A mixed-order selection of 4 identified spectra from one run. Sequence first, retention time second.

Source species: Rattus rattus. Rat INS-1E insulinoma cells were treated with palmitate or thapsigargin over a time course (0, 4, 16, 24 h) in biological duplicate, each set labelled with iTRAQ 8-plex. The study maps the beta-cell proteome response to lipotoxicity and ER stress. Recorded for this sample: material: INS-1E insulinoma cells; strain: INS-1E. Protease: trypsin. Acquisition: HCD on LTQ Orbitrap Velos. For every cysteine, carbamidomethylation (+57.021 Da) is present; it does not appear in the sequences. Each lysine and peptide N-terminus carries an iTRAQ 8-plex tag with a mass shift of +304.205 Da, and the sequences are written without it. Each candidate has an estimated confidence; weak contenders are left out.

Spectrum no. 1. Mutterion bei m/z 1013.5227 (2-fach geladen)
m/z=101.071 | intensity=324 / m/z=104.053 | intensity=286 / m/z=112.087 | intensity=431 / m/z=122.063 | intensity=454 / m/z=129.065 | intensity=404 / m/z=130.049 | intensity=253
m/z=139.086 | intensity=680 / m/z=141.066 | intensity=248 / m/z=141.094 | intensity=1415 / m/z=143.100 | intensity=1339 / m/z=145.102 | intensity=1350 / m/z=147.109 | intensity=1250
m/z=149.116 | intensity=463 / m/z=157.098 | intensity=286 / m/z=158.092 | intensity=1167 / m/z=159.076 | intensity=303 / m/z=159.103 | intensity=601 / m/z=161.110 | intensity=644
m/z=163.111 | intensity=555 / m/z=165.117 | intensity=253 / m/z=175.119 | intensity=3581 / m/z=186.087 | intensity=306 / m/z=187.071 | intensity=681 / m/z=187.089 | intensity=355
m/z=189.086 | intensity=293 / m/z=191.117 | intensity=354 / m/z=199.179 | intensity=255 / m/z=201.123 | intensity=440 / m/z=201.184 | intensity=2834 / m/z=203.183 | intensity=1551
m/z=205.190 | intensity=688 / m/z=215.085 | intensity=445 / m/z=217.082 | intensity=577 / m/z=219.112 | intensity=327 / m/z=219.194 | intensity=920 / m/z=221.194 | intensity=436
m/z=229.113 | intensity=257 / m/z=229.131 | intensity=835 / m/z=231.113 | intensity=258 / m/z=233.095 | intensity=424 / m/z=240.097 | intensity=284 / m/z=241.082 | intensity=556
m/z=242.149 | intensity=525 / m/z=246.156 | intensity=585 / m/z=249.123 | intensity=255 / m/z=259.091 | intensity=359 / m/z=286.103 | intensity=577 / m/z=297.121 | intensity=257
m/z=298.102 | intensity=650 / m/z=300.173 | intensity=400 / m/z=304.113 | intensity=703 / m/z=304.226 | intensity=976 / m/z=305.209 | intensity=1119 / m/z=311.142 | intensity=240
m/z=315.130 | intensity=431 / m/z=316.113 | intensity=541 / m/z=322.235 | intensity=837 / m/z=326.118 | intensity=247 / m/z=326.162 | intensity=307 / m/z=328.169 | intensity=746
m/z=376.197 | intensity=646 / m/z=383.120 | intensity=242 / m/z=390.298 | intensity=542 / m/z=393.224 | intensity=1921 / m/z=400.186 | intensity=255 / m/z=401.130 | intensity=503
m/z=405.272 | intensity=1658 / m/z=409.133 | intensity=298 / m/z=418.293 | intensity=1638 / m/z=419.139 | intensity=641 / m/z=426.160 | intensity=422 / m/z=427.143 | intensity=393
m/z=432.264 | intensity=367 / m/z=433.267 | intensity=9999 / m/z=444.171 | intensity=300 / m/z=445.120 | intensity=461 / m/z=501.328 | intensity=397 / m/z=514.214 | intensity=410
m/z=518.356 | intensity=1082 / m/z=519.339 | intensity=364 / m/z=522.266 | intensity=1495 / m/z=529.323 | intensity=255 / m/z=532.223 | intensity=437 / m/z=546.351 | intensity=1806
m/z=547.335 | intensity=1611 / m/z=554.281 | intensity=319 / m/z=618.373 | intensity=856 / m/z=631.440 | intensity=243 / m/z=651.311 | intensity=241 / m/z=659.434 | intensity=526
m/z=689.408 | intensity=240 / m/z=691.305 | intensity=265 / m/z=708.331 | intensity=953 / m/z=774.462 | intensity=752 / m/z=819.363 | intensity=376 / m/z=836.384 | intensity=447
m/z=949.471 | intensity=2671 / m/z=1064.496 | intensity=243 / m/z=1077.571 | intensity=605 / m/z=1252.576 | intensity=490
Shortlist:
  QLLDTSDIQGEEFAR (confidence 0.99)
Fragment matches:
- y1+, 175.119
- y2+, 246.156
- y3+, 393.224
- y4+, 522.266
- y5+, 651.311
- y6+, 708.331
- y7+, 836.384
- y8+, 949.471
- y9+, 1064.496
- y11+, 1252.576
- b1+, 433.267
- b2+, 546.351
- b3+, 659.434
- b4+, 774.462
- b7+, 1077.571
- y1-NH3+, 158.092
- y2-NH3+, 229.131
- y3-NH3+, 376.197
- y6-NH3+, 691.305
- y7-NH3+, 819.363
- b2-NH3+, 529.323
- a1+, 405.272
- a2+, 518.356
- a3+, 631.440
- internal-GE-CO, 159.076
- internal-QG, 186.087
- internal-GE, 187.071
- internal-TS, 189.086
- internal-FA-CO, 191.117
- internal-DT, 217.082
- internal-FA, 219.112
- internal-EE-H2O, 241.082
- internal-IQ, 242.149
- internal-EE, 259.091
- internal-DTS-H2O, 286.103
- internal-QGE-H2O, 297.121
- internal-GEE-H2O, 298.102
- internal-DTS, 304.113
- internal-QGE, 315.130
- internal-GEE, 316.113
- internal-DTSD, 419.139
- internal-QGEE, 444.171
- imm. Q, 101.071
- imm. R-NH3, 112.087
- tag ion, 305.209
RT: 41.9 min

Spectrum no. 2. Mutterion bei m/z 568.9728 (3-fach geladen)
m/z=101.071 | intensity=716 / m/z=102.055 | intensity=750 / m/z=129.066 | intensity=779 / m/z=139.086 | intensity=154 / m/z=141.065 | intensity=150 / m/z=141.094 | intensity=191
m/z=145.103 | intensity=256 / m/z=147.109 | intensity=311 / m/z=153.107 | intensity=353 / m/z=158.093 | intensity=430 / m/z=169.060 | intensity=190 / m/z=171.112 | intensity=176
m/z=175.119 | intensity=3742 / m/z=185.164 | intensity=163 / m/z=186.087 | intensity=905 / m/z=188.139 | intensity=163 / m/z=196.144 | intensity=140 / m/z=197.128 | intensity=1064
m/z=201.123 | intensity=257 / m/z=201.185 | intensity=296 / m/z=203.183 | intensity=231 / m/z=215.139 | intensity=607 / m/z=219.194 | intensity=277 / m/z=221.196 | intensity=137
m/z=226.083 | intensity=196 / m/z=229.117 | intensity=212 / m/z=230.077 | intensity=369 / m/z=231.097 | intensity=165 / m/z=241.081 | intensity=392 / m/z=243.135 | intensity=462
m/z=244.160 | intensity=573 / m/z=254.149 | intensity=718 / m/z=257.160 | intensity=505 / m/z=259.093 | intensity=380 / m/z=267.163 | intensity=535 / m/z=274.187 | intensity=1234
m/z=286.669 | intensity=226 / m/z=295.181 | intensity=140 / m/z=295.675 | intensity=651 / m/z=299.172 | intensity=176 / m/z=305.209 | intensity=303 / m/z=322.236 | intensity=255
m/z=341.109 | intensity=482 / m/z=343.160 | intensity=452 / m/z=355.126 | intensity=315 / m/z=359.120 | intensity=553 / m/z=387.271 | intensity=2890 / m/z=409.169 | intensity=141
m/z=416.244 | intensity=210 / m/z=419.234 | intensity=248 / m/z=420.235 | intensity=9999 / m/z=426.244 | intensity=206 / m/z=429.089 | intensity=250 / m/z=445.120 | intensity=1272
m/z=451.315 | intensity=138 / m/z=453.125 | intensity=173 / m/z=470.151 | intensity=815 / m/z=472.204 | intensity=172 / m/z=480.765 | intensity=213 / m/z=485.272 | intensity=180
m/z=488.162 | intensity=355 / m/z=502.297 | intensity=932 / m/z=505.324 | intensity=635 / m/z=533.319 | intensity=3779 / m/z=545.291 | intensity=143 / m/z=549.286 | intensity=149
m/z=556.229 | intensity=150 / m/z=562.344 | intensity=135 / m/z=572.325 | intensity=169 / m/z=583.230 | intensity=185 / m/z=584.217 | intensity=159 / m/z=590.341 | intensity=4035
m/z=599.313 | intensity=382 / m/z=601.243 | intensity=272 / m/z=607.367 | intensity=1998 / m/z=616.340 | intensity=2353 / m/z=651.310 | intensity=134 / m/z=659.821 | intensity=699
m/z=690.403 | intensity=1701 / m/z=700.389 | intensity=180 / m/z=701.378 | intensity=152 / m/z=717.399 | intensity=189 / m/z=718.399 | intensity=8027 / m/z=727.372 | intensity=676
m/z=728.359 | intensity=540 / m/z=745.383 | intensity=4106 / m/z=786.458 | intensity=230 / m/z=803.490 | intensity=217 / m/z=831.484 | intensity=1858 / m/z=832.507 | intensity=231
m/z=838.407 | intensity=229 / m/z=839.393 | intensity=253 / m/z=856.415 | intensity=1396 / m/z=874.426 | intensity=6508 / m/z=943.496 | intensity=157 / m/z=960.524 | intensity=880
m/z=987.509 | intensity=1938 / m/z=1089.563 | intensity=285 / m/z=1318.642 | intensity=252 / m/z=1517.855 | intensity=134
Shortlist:
  DLGQIEENDLVR (confidence 0.99)
Fragment matches:
- y1+, 175.119
- y2+, 274.187
- y3+, 387.271
- y4+, 502.297
- y5+, 616.340
- y6+, 745.383
- y7+, 874.426
- y8+, 987.509
- b1+, 420.235
- b2+, 533.319
- b3+, 590.341
- b4+, 718.399
- b5+, 831.484
- b6+, 960.524
- b7+, 1089.563
- b9+, 1318.642
- y1-NH3+, 158.093
- y2-NH3+, 257.160
- y4-NH3+, 485.272
- y5-NH3+, 599.313
- y6-H2O+, 727.372
- y6-NH3+, 728.359
- y7-H2O+, 856.415
- y9-H2O++, 549.286
- b4-H2O+, 700.389
- b4-NH3+, 701.378
- b6-NH3+, 943.496
- a2+, 505.324
- a3+, 562.344
- a4+, 690.403
- a5+, 803.490
- internal-LG, 171.112
- internal-GQ, 186.087
- internal-DL-CO, 201.123
- internal-IE-CO, 215.139
- internal-DL, 229.117
- internal-ND, 230.077
- internal-EE-CO, 231.097
- internal-EE-H2O, 241.081
- internal-IE, 243.135
- internal-EE, 259.093
- internal-LGQ, 299.172
- internal-END-H2O, 341.109
- internal-NDL, 343.160
- internal-END, 359.120
- internal-ENDL, 472.204
- internal-EEND, 488.162
- imm. Q, 101.071
- imm. E, 102.055
- tag ion, 305.209
RT: 40.6 min

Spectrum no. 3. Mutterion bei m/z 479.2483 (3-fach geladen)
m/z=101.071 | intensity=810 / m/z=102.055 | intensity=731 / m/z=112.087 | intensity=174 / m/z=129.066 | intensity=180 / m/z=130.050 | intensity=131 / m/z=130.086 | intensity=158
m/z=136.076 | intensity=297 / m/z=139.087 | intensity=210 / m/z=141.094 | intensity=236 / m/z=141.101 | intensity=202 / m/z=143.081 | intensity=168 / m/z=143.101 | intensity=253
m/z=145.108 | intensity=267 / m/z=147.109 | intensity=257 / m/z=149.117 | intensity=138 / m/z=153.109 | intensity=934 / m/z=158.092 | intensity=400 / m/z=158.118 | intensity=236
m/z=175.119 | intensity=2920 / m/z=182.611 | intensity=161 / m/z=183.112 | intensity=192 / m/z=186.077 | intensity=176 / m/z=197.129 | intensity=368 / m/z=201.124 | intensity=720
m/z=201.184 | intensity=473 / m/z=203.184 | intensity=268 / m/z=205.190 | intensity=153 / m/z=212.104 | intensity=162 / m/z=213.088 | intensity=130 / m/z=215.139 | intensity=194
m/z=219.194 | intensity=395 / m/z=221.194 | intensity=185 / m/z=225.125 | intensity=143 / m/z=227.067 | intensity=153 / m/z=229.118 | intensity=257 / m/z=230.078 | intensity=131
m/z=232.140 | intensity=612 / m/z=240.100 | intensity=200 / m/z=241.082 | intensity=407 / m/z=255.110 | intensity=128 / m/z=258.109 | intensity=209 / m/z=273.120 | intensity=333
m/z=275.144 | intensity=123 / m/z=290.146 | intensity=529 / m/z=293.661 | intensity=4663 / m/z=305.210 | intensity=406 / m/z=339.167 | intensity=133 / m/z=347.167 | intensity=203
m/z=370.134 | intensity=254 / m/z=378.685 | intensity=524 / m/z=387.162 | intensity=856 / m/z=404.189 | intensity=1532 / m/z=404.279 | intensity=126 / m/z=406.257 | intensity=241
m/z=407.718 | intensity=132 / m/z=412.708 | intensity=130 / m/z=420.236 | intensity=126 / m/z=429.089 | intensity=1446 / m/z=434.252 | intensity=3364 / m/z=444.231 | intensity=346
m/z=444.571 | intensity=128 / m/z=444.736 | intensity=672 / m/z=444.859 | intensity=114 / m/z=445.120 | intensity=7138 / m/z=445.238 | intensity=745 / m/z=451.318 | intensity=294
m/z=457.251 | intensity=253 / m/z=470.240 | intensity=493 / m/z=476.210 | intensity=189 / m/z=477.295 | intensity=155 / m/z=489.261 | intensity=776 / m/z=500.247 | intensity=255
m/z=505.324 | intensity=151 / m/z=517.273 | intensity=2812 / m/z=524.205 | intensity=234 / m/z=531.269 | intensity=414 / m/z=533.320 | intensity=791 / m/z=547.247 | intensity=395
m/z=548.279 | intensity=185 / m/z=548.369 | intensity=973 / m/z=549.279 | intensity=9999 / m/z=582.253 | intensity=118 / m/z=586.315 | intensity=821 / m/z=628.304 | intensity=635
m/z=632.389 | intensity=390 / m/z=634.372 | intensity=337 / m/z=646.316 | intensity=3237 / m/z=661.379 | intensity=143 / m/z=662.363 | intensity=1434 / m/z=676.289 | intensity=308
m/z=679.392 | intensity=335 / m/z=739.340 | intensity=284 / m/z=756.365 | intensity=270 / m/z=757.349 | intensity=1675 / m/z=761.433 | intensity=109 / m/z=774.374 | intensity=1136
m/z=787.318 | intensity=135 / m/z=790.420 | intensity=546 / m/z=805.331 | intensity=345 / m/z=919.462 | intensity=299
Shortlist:
  EDLQELNDR (confidence 0.99)
Fragment matches:
- y1+, 175.119
- y2+, 290.146
- y3+, 404.189
- y4+, 517.273
- y5+, 646.316
- y6+, 774.374
- y7++, 444.231
- b1+, 434.252
- b2+, 549.279
- b3+, 662.363
- b4+, 790.420
- b5+, 919.462
- y1-NH3+, 158.092
- y2-NH3+, 273.120
- y3-NH3+, 387.162
- y4-NH3+, 500.247
- y5-H2O+, 628.304
- y6-H2O+, 756.365
- y6-NH3+, 757.349
- y6-H2O++, 378.685
- b2-H2O+, 531.269
- a1+, 406.257
- a3+, 634.372
- internal-DL-CO, 201.124
- internal-DL, 229.118
- internal-ND, 230.078
- internal-QE-H2O, 240.100
- internal-QE, 258.109
- imm. Q, 101.071
- imm. E, 102.055
- imm. R-NH3, 112.087
- tag ion, 305.210
RT: 30.5 min

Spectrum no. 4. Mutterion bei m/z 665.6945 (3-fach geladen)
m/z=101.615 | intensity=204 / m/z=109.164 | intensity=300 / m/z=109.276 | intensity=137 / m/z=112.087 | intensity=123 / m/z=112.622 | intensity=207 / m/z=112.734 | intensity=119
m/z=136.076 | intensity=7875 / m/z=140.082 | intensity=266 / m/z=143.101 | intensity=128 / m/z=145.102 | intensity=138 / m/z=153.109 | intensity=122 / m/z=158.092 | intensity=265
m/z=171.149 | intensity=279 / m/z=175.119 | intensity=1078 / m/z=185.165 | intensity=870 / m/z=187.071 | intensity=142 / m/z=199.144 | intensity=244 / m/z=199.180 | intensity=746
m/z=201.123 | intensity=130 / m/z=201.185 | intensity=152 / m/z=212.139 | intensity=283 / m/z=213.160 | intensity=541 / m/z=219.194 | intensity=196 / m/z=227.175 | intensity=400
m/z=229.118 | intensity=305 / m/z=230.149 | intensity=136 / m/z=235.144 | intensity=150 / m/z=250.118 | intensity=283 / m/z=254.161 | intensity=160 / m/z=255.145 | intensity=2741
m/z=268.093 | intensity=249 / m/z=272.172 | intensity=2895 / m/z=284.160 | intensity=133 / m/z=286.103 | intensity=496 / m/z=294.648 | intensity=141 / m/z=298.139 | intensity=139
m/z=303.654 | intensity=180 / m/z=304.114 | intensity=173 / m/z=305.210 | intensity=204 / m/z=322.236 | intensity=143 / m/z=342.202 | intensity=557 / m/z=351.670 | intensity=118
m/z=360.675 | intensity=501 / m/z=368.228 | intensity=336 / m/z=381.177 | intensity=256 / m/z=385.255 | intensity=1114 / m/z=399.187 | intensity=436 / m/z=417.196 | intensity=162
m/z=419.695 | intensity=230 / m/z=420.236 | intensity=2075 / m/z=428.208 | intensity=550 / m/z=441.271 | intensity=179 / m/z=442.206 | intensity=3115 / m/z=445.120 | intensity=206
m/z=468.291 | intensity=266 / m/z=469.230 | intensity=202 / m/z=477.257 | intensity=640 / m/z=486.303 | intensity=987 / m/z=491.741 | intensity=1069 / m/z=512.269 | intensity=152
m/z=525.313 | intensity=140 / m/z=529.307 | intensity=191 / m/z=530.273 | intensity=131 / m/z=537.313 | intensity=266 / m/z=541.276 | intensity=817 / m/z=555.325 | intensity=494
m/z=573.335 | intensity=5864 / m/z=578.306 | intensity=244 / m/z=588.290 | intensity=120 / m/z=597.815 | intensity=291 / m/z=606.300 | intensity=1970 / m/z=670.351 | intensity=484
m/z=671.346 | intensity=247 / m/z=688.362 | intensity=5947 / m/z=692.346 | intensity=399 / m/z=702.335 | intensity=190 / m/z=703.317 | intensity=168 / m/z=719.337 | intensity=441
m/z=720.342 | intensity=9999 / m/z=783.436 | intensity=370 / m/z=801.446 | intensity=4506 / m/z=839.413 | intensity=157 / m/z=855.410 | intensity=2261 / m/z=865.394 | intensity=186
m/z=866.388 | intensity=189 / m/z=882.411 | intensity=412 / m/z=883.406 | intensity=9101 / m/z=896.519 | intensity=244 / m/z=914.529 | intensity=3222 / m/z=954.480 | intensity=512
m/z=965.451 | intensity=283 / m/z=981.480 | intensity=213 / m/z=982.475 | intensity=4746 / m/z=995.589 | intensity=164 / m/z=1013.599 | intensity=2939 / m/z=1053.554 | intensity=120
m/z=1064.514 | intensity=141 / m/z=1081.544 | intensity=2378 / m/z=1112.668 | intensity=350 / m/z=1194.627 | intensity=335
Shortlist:
  DGENYVVLLDSTLPR (confidence 0.99)
Fragment matches:
- y1+, 175.119
- y2+, 272.172
- y3+, 385.255
- y4+, 486.303
- y5+, 573.335
- y6+, 688.362
- y7+, 801.446
- y8+, 914.529
- y9+, 1013.599
- y10+, 1112.668
- b1+, 420.236
- b2+, 477.257
- b3+, 606.300
- b4+, 720.342
- b5+, 883.406
- b6+, 982.475
- b7+, 1081.544
- b8+, 1194.627
- y1-NH3+, 158.092
- y2-H2O+, 254.161
- y2-NH3+, 255.145
- y3-NH3+, 368.228
- y4-H2O+, 468.291
- y4-NH3++, 235.144
- y5-H2O+, 555.325
- y6-H2O+, 670.351
- y7-H2O+, 783.436
- y8-H2O+, 896.519
- y9-H2O+, 995.589
- b3-H2O+, 588.290
- b4-H2O+, 702.335
- b4-NH3+, 703.317
- b5-H2O+, 865.394
- b5-NH3+, 866.388
- b6-NH3+, 965.451
- b7-NH3+, 1064.514
- a3+, 578.306
- a4+, 692.346
- a5+, 855.410
- a6+, 954.480
- a7+, 1053.554
- internal-VV-CO, 171.149
- internal-VL-CO, 185.165
- internal-GE, 187.071
- internal-VV, 199.144
- internal-LL-CO, 199.180
- internal-LD-CO, 201.123
- internal-VL, 213.160
- internal-LL, 227.175
- internal-LD, 229.118
- internal-DST-H2O, 286.103
- internal-DST, 304.114
- internal-LLD, 342.202
- internal-LDST, 417.196
- internal-VLLD, 441.271
- imm. R-NH3, 112.087
- imm. Y, 136.076
- tag ion, 305.210
- y6-H2O+ isotope, 671.346
RT: 49.0 min